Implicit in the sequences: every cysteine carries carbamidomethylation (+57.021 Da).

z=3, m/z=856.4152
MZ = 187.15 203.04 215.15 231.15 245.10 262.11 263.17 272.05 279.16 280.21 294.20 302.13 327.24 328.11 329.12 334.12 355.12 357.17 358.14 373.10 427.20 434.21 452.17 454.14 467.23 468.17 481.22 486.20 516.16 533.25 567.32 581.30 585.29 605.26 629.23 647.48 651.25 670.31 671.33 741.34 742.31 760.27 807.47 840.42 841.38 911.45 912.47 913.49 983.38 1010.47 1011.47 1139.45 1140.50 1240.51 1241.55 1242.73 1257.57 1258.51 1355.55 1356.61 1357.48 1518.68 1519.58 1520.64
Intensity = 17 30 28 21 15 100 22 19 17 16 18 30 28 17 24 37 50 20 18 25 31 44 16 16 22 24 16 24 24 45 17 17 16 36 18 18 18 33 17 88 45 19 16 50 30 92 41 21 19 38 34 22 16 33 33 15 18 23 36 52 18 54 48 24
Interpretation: MGTTLVMAMIYDTEVAVAHVGDSR - 0.99
Mods: none | From protein: Protein serine/threonine phosphatase (Tery_0619, Q118L2) | Taxon: Trichodesmium erythraeum
Peaks accounted for: 245.10 -> y2-NH3+ | 262.11 -> y2+ | 272.05 -> b3-H2O+ | 302.13 -> b6++ | 373.10 -> b4-H2O+ | 434.21 -> y4+ | 486.20 -> b5-H2O+ | 533.25 -> y5+ | 585.29 -> b6-H2O+ | 670.31 -> y6+ | 671.33 -> y6+ 13C | 741.34 -> y7+ | 742.31 -> y7+ 13C | 760.27 -> y21+++ or y14++ | 840.42 -> y8+ | 841.38 -> y8+ 13C | 911.45 -> y9+ | 912.47 -> y9+ 13C | 983.38 -> y18++ | 1010.47 -> y10+ | 1139.45 -> y21++ or y11+ | 1240.51 -> y12+ | 1355.55 -> y13+ | 1518.68 -> y14+ | 1519.58 -> y14+ 13C

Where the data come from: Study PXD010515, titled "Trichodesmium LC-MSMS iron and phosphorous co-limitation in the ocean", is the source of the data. The sample was taken from Trichodesmium erythraeum IMS101. Conditions of this sample: strain: IMS101. The digestion used trypsin. For these measurements the instrument was Orbitrap Fusion. Low-resolution MS/MS; allow 0.5 m/z on fragment masses.